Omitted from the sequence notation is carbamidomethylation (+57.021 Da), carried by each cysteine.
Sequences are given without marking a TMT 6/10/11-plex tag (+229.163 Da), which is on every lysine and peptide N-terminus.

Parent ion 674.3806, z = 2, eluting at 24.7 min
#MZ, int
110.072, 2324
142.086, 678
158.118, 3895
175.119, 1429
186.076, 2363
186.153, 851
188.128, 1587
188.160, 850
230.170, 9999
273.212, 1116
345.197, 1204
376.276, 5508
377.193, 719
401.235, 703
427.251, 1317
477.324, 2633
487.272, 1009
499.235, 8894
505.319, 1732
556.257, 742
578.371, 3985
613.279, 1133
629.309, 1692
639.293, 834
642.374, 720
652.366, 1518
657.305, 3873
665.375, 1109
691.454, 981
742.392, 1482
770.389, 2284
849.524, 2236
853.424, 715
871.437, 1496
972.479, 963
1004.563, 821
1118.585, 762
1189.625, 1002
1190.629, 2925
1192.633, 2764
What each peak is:
m/z 376.276: y1
m/z 477.324: y2
m/z 578.371: y3
m/z 691.454: y4
m/z 849.524: y6
m/z 345.197: b1
m/z 499.235: b3
m/z 556.257: b4
m/z 657.305: b5
m/z 770.389: b6
m/z 871.437: b7
m/z 972.479: b8
m/z 639.293: b5-H2O
m/z 853.424: b7-H2O
m/z 629.309: a5
m/z 742.392: a6
m/z 665.375: precursor-H2O^2
m/z 230.170: tag ion
Possible identities:
- DGD[-18.0106]GTITTK (85%)
Elemental formula: C52[13C]8H100N12[15N]2O20 | Theoretical neutral mass: 1346.7447 Da | Explained intensity: 61% | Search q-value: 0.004 | Neutral mass: 1346.747 Da | Order taken from the database: G2-D3

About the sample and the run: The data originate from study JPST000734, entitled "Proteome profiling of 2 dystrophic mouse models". The origin of the sample is Mus musculus. Recorded for this sample: strain: C57BL/6 background; material: tibialis anterior muscle; health: mixed: healthy and Duchenne muscular dystrophy models; time: 80 weeks of age; multiplexed genotypes: wild type, mdx, mdx52 (3 mice each); fraction: IEF fraction 19. Protein digestion was performed with trypsin. Run on Q Exactive, fragmented with HCD.